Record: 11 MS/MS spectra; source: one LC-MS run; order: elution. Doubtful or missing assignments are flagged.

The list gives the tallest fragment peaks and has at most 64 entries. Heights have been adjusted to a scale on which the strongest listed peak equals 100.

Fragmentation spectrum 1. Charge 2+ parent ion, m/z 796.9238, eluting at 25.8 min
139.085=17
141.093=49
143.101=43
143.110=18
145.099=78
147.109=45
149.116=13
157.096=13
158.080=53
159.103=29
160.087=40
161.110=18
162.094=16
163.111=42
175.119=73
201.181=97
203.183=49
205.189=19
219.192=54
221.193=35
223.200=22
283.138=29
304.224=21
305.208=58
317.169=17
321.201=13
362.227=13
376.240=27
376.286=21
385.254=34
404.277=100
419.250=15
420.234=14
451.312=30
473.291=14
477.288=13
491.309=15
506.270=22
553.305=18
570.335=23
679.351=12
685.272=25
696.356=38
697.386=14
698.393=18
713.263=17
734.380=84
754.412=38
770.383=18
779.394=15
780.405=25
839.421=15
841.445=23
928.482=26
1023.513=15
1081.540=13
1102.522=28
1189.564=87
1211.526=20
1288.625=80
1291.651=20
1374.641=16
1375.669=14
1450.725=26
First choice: (itraq8)-VSC(pam)SSPSPGQLR (strong)
Monoisotopic mass: 1591.8295 Da | Cleavages seen: 8 of 11 | From protein: Putative basement membrane-specific heparan sulfate proteoglycan core protein isoform X11 (C7M84_005268, A0A3R7SUV3) | Order taken from the database: P6-S7, G9-L11
Assignments: y1+ +R = 175.119, y4+ +GQL = 473.291, y5+ +P = 570.335, y7+ +PS = 754.412, y8+ +S = 841.445, y9+ +S = 928.482, y10+ +C(pam) = 1102.522, y11+ +S = 1189.564, b1+ +(itraq8)-V = 404.277, b2+ +S = 491.309, b5+ +C(pam)SS = 839.421, b7+ +PS = 1023.513, y5-NH3+ = 553.305, b4-H2O+ = 734.380, b10-NH3+ = 1288.625, a1+ = 376.286, internal PGQ = 283.138

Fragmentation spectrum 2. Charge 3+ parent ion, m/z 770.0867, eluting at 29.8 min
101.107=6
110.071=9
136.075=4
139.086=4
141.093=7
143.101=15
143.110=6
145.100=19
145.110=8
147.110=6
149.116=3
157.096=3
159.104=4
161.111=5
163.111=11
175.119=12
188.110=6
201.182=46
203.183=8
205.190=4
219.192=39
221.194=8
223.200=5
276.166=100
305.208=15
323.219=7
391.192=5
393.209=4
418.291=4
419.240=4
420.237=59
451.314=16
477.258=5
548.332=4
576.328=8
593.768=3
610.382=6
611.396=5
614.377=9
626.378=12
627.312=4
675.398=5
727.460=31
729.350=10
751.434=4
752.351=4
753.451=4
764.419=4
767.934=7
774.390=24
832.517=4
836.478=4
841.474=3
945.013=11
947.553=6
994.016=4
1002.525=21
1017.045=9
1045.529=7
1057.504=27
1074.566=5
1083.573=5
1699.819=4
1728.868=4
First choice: (itraq8)-N(deam)GVVSGK(itraq8)PADFHVDTR (very strong)
Monoisotopic mass: 2307.2433 Da | Cleavages seen: 10 of 15 | From protein: Putative filamin-A isoform X3 (C7M84_021887, A0A423U897) | Order taken from the database: S5-K7, P8-D10, H12-V13
Assignments: y1+ +R = 175.119, y2+ +T = 276.166, y3+ +D = 391.192, y5+ +HV = 627.312, y6+ +F = 774.390, y9+ +PAD = 1057.504, y15++ = 945.013, b1+ +(itraq8)-N(deam) = 420.237, b2+ +G = 477.258, b3+ +V = 576.328, b4+ +V = 675.398, b7++ +SGK(itraq8) = 626.378, b10++ +PAD = 767.934, b11++ +F = 841.474, b14++ +HVD = 1017.045, a3+ = 548.332, parent-NH3+++ = 764.419, internal GV = 157.096, immonium H = 110.071

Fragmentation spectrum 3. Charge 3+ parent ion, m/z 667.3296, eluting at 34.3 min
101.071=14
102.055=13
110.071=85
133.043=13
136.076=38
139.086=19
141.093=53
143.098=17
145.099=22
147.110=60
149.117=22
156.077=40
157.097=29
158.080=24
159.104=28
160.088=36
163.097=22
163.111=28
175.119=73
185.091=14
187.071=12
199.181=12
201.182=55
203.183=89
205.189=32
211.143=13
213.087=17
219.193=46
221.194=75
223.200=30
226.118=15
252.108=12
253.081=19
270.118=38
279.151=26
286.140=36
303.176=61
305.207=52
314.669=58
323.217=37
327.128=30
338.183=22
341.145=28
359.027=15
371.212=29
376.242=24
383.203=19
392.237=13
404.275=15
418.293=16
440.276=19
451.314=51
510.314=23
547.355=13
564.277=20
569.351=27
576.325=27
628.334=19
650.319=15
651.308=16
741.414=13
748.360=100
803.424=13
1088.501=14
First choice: no confident match

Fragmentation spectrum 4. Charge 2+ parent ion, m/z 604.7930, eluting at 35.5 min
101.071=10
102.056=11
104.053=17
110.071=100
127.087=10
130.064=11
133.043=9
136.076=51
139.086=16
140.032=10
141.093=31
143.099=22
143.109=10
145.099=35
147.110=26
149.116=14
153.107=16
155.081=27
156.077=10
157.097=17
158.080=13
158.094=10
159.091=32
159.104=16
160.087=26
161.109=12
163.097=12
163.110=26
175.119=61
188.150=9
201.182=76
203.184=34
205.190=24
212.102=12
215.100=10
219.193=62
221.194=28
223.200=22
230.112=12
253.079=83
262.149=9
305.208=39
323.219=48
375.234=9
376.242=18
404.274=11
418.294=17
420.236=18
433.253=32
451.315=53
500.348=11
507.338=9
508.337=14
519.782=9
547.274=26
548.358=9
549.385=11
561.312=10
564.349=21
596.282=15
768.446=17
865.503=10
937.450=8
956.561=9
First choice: DRDNFWISR (strong)
Monoisotopic mass: 1207.5734 Da | Cleavages seen: 6 of 8 | From protein: Actin-related protein 2 (C7M84_010623, A0A423T3P0) | Order taken from the database: D3-F5
Assignments: y1+ +R = 175.119, y2+ +S = 262.149, y3+ +I = 375.234, y4+ +W = 561.312, y7+ +DNF = 937.450, y8++ +R = 547.274, y1-NH3+ = 158.094, parent-NH3++ = 596.282, immonium W = 159.091

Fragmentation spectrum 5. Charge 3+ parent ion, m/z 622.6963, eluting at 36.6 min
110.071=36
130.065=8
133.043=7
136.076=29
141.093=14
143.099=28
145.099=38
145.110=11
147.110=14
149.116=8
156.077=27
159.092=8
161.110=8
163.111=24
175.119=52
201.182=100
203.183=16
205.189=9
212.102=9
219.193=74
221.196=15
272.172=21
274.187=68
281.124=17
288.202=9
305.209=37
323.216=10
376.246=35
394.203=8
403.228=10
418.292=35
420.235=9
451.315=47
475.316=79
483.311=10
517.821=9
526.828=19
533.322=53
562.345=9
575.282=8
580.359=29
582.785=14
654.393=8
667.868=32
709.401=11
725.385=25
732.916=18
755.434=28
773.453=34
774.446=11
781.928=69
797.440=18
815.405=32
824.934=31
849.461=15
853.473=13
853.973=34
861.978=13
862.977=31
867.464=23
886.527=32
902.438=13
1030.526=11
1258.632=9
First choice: (itraq8)-AVPGGSLLGTEEK(itraq8) (very strong)
Monoisotopic mass: 1865.0720 Da | Cleavages seen: 8 of 12 | From protein: Putative glyoxalase domain-containing protein 4 (C7M84_013300, A0A423SW97) | Order taken from the database: P3-S6, G9-T10
Assignments: y1+ +K(itraq8) = 451.315, y2+ +E = 580.359, y3+ +E = 709.401, y5+ +GT = 867.464, b1+ +(itraq8)-A = 376.246, b2+ +V = 475.316, b6+ = 773.453, b7+ +L = 886.527, y2-H2O+ = 562.345, y5-H2O+ = 849.461, b6-H2O+ = 755.434, internal PGG = 212.102, tag ion = 305.209

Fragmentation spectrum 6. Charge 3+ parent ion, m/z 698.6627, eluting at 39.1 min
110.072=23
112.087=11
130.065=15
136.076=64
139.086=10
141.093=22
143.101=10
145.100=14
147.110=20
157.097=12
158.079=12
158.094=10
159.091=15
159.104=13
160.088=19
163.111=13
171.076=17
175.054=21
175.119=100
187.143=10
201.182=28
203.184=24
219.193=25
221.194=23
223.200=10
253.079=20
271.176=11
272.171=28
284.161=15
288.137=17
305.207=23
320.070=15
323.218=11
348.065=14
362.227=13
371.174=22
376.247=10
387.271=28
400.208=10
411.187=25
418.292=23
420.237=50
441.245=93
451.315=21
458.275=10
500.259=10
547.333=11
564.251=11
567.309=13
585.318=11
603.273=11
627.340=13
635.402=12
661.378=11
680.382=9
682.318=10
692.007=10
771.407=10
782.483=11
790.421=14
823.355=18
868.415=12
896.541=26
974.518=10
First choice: (itraq8)-IENEYGNFGYSDEPR (very strong)
Monoisotopic mass: 2092.9645 Da | Cleavages seen: 8 of 14 | From protein: Beta-galactosidase (C7M84_012111, A0A3R7PF85) | Order taken from the database: Y5-F8, G9-Y10, S11-E13
Assignments: y1+ +R = 175.119, y2+ +P = 272.171, y5+ +SDE = 603.273, y7+ +GY = 823.355, b1+ +(itraq8)-I = 418.292, b2+ +E = 547.333, b3+ +N = 661.378, b4+ +E = 790.421, y1-NH3+ = 158.094, immonium R-NH3 = 112.087, immonium Y = 136.076

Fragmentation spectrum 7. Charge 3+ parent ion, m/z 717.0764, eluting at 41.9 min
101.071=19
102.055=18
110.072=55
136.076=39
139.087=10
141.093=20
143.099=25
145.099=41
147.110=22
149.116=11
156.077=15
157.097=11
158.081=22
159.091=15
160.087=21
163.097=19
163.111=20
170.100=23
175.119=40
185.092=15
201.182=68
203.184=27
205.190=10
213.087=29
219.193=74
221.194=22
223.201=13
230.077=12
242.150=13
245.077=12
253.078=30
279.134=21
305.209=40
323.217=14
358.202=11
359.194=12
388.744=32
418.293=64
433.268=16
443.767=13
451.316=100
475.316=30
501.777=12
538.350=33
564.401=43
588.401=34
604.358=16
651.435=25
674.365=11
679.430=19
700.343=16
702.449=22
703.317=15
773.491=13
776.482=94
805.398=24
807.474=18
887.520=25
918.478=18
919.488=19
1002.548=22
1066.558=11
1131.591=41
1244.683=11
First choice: (itraq8)-LGINANDELQPDLK(itraq8) isolated at M+1 (very strong)
Monoisotopic mass: 2147.2048 Da | Cleavages seen: 13 of 13 | From protein: Vacuolar protein sorting-associated protein 28 homolog (C7M84_002561, A0A423TQJ8) | Order taken from the database: none
Assignments: y1+ +K(itraq8) = 451.316, y2+ +L = 564.401, y3+ +D = 679.430, y4+ +P = 776.482, y4++ = 388.744, b1+ +(itraq8)-L = 418.293, b2+ +G = 475.316, b3+ +I = 588.401, b4+ +N = 702.449, b5+ +A = 773.491, b6+ +N = 887.520, b7+ +D = 1002.548, b8+ +E = 1131.591, b9+ +L = 1244.683, y5-H2O++ = 443.767, immonium Q = 101.071, immonium E = 102.055

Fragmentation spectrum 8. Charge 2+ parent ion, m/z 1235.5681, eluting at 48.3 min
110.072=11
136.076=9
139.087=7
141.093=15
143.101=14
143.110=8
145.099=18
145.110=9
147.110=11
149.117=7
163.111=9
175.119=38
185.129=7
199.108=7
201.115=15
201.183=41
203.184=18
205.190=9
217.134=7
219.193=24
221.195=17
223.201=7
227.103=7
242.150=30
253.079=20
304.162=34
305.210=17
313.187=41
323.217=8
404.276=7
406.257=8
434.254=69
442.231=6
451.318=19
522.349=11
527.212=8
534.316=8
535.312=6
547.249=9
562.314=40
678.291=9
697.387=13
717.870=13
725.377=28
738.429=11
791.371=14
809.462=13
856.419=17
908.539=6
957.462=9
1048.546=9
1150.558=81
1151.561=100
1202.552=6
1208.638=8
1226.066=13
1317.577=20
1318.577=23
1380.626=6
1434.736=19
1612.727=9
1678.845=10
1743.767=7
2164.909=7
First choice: (itraq8)-EQYMTMNDPYVLMNEER isolated at M+3 (very strong)
Monoisotopic mass: 2466.1172 Da | Cleavages seen: 12 of 16 | Order taken from the database: M6-N7, P9-V11, N14-E15
Assignments: y1+ +R = 175.119, y2+ +E = 304.162, y4+ +NE = 547.249, y5+ +M = 678.291, y6+ +L = 791.371, y9+ +PYV = 1150.558, b1+ +(itraq8)-E = 434.254, b2+ +Q = 562.314, b3+ +Y = 725.377, b4+ +M = 856.419, b5+ +T = 957.462, b7+ +MN = 1202.552, b8+ +D = 1317.577, a1+ = 406.257, a2+ = 534.316, a3+ = 697.387, immonium Y = 136.076, y9+ M+1 = 1151.561, b8+ M+1 = 1318.577

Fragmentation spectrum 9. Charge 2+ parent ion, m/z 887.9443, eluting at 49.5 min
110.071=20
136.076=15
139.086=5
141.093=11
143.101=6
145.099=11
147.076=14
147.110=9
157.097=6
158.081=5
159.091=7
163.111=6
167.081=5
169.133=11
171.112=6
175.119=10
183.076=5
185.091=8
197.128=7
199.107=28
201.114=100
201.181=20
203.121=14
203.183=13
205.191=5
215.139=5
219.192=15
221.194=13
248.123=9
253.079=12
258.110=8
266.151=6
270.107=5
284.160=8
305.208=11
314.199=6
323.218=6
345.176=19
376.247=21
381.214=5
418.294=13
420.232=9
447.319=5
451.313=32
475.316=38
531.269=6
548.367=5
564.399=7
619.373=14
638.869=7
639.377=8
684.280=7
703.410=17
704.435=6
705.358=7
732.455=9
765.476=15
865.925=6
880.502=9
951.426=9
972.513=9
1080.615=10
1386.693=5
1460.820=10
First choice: (itraq8)-AVPMPDGLADDIEAG (strong)
Monoisotopic mass: 1773.8762 Da | Cleavages seen: 6 of 14 | Order taken from the database: P3-M4, P5-G7, L8-D11, I12-E13, A14-G15
Assignments: y2+ +AG = 147.076, b1+ +(itraq8)-A = 376.247, b2+ +V = 475.316, b4+ +PM = 703.410, b7+ +PDG = 972.513, b11+ = 1386.693, y3-H2O+ = 258.110, a2+ = 447.319

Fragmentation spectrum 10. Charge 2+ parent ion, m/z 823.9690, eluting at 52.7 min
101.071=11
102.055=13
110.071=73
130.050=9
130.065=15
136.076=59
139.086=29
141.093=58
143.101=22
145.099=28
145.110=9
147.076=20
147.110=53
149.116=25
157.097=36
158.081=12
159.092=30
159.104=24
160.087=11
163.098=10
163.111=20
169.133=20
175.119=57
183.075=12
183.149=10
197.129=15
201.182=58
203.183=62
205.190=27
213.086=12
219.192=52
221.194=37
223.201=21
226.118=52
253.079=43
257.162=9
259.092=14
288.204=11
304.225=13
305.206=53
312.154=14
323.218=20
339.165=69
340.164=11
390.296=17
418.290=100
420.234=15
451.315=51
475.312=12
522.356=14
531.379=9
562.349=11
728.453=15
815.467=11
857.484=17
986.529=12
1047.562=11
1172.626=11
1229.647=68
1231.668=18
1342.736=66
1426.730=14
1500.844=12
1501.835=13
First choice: (itraq8)-IGSVEEQLAQLR (very strong)
Monoisotopic mass: 1645.9306 Da | Cleavages seen: 10 of 11 | Order taken from the database: L8-A9
Assignments: y1+ +R = 175.119, y2+ +L = 288.204, y6+ = 728.453, y7+ +E = 857.484, y8+ +E = 986.529, y10+ +SV = 1172.626, y11+ +G = 1229.647, b1+ +(itraq8)-I = 418.290, b2+ +G = 475.312, b3+ +S = 562.349, b7+ = 1047.562, b9+ +LA = 1231.668, y7-H2O++ = 420.234, b10-NH3+ = 1342.736, a1+ = 390.296, parent-NH3++ = 815.467, immonium Q = 101.071, immonium E = 102.055

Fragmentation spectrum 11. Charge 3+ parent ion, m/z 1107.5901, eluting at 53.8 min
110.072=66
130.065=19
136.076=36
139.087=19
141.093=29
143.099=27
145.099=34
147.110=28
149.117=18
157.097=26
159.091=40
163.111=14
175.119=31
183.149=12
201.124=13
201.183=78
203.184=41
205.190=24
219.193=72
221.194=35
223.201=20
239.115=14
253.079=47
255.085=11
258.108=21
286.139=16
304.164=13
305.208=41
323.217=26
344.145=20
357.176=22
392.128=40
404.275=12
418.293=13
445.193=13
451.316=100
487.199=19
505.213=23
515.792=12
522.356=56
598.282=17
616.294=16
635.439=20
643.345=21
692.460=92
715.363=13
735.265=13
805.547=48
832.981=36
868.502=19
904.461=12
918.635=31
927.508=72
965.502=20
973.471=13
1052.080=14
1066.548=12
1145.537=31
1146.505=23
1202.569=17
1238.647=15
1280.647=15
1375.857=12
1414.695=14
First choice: VGEASTAVLHTVDGNLDHETQDILLGLAK(itraq8) (very strong)
Monoisotopic mass: 3319.7567 Da | Cleavages seen: 16 of 28 | From protein: Talin-1 (C7M84_017128, A0A423SL60) | Order taken from the database: V1-G2, S5-A7, L9-H10, V12-D13, G14-E19, T20-D22
Assignments: y1+ +K(itraq8) = 451.316, y2+ +A = 522.356, y3+ +L = 635.439, y4+ +G = 692.460, y5+ +L = 805.547, y6+ +L = 918.635, y10+ = 1375.857, b2+ +VG = 157.097, b3+ +E = 286.139, b4+ +A = 357.176, b7+ +STA = 616.294, b8+ +V = 715.363, b10+ +LH = 965.502, b11+ +T = 1066.548, b13+ +VD = 1280.647, b19++ = 973.471, b22++ +TQD = 1145.537, y20-NH3++ = 1238.647, b2-H2O+ = 139.087, b7-H2O+ = 598.282, internal GEA = 258.108, immonium H = 110.072

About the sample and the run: Taxonomy: Penaeus vannamei. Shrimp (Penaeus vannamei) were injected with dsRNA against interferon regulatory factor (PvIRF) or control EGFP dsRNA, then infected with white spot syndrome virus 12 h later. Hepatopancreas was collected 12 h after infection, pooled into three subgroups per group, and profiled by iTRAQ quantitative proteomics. Sample details: material: hepatopancreas; treatment: white spot syndrome virus infection; time: 12 h post infection. Enzymatic digestion was performed using trypsin. Measured on Q Exactive HF.